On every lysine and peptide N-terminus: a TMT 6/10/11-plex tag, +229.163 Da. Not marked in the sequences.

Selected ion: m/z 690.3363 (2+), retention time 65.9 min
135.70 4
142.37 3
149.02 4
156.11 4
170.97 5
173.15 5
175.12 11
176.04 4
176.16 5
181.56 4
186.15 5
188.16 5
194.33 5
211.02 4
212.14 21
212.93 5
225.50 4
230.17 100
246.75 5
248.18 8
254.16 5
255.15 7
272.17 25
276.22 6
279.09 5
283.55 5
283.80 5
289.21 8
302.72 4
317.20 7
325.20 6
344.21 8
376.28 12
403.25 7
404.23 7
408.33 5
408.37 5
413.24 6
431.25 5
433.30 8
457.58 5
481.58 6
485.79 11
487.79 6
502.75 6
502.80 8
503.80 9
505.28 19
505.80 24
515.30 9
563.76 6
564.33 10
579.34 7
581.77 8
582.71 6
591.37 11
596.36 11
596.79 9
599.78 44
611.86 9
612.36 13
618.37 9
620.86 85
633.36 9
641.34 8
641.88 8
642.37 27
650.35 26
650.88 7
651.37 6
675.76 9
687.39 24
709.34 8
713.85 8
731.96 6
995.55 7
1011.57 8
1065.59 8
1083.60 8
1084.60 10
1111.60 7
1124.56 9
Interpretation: NSY[Phospho]DGTGK
Match confidence: very weak
Other contenders: NSYDGT[Phospho]GK [very weak]; NS[Phospho]YDGTGK [very weak]
Neutral mass: 1378.658 Da
Peak annotations (first sequence): 376.28 = y1, 433.30 = y2, 591.37 = y4, 344.21 = b1, 413.24 = b2-H2O, 403.25 = a2, 641.34 = p-H3PO4^2, 230.17 = tag ion

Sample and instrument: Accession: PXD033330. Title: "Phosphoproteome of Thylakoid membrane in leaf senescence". Sample species: Arabidopsis thaliana. The study asks how the thylakoid kinase STN7 affects leaf senescence in Arabidopsis. Thylakoid membrane proteomes and phosphoproteomes from wild type and stn7 mutant leaves across senescence were compared using 6-plex TMT labelling, with all conditions mixed in each run. Sample details: material: leaf thylakoid membrane; extract: phosphopeptides (Fe3+-NTA IMAC enrichment); fraction: 03. Protease for the digest: trypsin. Instrument of acquisition: Q Exactive.